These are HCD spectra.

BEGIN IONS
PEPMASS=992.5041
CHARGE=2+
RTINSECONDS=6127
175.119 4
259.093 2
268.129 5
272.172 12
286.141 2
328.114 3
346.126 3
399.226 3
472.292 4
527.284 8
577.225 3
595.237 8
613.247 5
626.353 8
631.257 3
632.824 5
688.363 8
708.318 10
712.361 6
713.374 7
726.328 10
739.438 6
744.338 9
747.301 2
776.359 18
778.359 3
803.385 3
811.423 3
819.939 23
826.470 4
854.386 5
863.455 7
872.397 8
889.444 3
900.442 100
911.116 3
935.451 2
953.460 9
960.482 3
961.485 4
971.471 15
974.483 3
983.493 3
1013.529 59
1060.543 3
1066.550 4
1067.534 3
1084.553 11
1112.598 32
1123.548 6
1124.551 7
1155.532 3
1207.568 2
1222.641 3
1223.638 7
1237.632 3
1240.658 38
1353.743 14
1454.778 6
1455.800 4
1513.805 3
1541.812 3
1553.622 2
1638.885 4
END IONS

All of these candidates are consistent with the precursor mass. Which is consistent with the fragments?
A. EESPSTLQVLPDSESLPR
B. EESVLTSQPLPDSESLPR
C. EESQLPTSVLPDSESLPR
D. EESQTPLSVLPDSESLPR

A, i.e. EESPSTLQVLPDSESLPR. b and y ions that find a matching peak: 22 for A, 14 for B, 16 for C and 16 for D.

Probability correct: 99%
Matched peaks: 175.119 is y1, 272.172 is y2, 472.292 is y4, 688.363 is y6, 803.385 is y7, 900.442 is y8, 1013.529 is y9, 1112.598 is y10, 1240.658 is y11, 1353.743 is y12, 1454.778 is y13, 1541.812 is y14, 1638.885 is y15, 819.939 is y15²⁺, 863.455 is y16²⁺, 259.093 is b2, 346.126 is b3, 631.257 is b6, 744.338 is b7, 872.397 is b8, 971.471 is b9, 1084.553 is b10, 1222.641 is y11-H2O, 1223.638 is y11-NH3, 811.423 is y15-NH3²⁺, 328.114 is b3-H2O, 613.247 is b6-H2O, 726.328 is b7-H2O, 854.386 is b8-H2O, 953.460 is b9-H2O, 1066.550 is b10-H2O, 1067.534 is b10-NH3, 983.493 is precursor-H2O²⁺, 268.129 is PST-H2O internal, 286.141 is PST internal, 399.226 is PSTL internal, 527.284 is PSTLQ internal, 626.353 is PSTLQV internal